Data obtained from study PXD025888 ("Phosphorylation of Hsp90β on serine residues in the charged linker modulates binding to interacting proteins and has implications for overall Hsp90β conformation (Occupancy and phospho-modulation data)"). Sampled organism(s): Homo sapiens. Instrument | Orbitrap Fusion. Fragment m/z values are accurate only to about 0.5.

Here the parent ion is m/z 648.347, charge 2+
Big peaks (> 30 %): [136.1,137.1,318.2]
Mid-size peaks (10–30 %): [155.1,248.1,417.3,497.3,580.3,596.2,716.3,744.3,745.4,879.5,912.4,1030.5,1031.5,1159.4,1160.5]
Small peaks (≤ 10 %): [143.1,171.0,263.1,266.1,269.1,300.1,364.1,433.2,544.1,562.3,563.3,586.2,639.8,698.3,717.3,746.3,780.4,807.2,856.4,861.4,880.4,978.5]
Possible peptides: {"K[Label:13C(6)15N(2)]ESYSIYVYK[Label:13C(6)15N(2)]": "high"}
PTMs: a heavy SILAC label on K1 and a heavy SILAC label on K10
Formula: C49[13C]12H90N8[15N]4O18
Calculated monoisotopic mass: 1294.6780 Da
Precursor neutral mass: 1294.679 Da
Order not shown by the fragments: S3-Y4, S5-I6
Fragment annotation: y1 +K[Label:13C(6)15N(2)] 155.1, y2 +Y 318.2, y3 +V 417.3, y4 +Y 580.3, y6 +SI 780.4, y8 +SY 1030.5, y9 +E 1159.4, b2 +K[Label:13C(6)15N(2)]E 266.1, b6 716.3, b7 +Y 879.5, b8 +V 978.5, y1-H2O 137.1, y2-H2O 300.1, y4-NH3 563.3, b2-H2O 248.1, b5-NH3 586.2, b6-H2O 698.3, b7-H2O 861.4, imm. Y 136.1, b6 isotope 717.3, b7 isotope 880.4, y8 isotope 1031.5